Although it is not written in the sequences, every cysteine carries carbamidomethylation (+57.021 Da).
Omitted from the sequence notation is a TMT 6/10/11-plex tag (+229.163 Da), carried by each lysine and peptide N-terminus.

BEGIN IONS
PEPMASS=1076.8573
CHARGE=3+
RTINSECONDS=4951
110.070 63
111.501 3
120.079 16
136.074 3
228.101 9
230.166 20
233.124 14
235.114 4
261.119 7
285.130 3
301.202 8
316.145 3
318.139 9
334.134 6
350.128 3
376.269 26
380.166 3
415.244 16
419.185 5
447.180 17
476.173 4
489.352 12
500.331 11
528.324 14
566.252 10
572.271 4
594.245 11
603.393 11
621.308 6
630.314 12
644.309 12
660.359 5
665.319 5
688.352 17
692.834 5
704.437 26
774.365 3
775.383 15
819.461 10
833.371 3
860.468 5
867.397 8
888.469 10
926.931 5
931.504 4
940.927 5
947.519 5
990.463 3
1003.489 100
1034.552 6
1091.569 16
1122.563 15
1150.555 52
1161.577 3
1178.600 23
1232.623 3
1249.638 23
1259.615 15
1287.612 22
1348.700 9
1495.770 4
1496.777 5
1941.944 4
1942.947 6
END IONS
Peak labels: b7+ 1003.489; imm. H 110.070; b8+ 1150.555; y1+ 376.269; y4+ 704.437; y10+ 1249.638; y9+ 1178.600; b9+ 1287.612; tag ion 230.166; b4+ 688.352; internal PYGE 447.180; y8+ 1091.569; imm. F 120.079; b2+ 415.244; a8+ 1122.563; b5+ 775.383; a9+ 1259.615; internal PY-CO 233.124; b3+ 528.324; y2+ 489.352; b9++ 644.309; y3+ 603.393; internal PYGEF 594.245; a3+ 500.331; y5+ 819.461; b6+ 888.469; internal PYG 318.139; y11+ 1348.700; b1+ 301.202; b13++ 867.397; internal PY 261.119; internal GEF 334.134; y7+ 1034.552; y16+ isotope 1942.947; a4+ 660.359; a6+ 860.468; b14++ 940.927; b10++ 692.834; y12+ isotope 1496.777; y6+ 947.519; y12+ 1495.770; internal CSLD 476.173; internal HP 235.114; y16+ 1941.944; b15++ 990.463; internal YGE 350.128; imm. Y 136.074; b11++ 774.365; internal FH 285.130; internal SLD 316.145; y9-NH3+ 1161.577
Candidate sequences:
  ANICSLDFHPYGEFVASGSQDTNIK: 0.99
Modifications: only the fixed ones | Precursor error: -14.3 ppm | Intensity explained: 91% | Bonds covered: 23 of 24 | Protein's organism: Mus musculus

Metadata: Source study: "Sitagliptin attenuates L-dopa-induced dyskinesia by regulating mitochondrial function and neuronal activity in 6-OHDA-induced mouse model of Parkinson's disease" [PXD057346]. Biological source: Mus musculus. Recorded for this sample: run type: fraction series; material: striatum; mixed conditions: vehicle + L-dopa and sitagliptin + L-dopa; fraction: fraction 03. The sample was digested using trypsin. Acquisition details: instrument Orbitrap Exploris 240, fragmentation HCD.